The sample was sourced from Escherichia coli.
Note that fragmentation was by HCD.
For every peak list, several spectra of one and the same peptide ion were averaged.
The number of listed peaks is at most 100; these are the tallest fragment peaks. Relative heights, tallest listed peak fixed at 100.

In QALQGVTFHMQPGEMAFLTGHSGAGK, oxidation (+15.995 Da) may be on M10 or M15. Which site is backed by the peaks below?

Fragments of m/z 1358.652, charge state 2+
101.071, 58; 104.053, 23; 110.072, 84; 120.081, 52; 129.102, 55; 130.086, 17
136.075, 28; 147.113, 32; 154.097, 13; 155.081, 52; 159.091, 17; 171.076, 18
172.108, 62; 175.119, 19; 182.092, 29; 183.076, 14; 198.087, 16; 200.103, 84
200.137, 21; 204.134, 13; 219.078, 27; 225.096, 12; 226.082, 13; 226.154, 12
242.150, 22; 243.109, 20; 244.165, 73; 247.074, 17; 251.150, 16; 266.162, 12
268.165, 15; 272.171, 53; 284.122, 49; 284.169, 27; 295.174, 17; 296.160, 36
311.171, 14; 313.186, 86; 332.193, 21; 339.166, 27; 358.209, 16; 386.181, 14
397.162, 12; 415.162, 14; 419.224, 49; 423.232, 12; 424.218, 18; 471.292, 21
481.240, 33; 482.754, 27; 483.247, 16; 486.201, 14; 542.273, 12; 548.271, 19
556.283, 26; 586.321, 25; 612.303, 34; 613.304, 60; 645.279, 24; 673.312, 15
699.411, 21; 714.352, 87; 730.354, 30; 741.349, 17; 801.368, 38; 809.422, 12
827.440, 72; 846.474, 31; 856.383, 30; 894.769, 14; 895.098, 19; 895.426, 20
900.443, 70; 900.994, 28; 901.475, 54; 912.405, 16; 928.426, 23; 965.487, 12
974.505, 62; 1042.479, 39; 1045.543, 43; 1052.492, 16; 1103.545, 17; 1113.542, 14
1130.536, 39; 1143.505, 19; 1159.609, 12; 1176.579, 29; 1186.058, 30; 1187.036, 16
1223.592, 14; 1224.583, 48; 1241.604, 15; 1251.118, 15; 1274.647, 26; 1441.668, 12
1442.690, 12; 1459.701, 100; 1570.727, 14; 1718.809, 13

The site turns out to be M10: QALQGVTFHM(ox)QPGEMAFLTGHSGAGK. There is a fit between y15^2 at 730.354, y12 at 1176.579 and y15 at 1459.701 and M10, and none between y15^2 at 730.354, y12 at 1176.579 and y15 at 1459.701 and M15.

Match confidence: 0.98
Marked peaks: y15 at 1459.701, y8 at 714.352, b3 at 313.186, immonium H at 110.072, b2 at 200.103, y9 at 827.440, a2 at 172.108, y10 at 974.505, y7 at 613.304, a1 at 101.071, y1-H2O at 129.102, int(PG) at 155.081, immonium F at 120.081, y5 at 419.224, int(PGE) at 284.122, y11 at 1045.543, b3-NH3 at 296.160, b5-NH3 at 481.240, y1 at 147.113, y15^2 at 730.354, y12 at 1176.579, b2-H2O at 182.092, y6 at 556.283, immonium M at 104.053, int(LQ) at 242.150, y4 at 332.193, b4-NH3 at 424.218, b3-H2O at 295.174, y1-NH3 at 130.086, b19^2 at 1052.492, y14-NH3^2 at 673.312, int(PGEMA) at 486.201, int(PGEM) at 415.162, y16-NH3 at 1570.727, int(TFH) at 386.181, b2-NH3 at 183.076, y2 at 204.134, int(HS) at 225.096, b4-H2O at 423.232, y9-H2O at 809.422, b9-NH3 at 965.487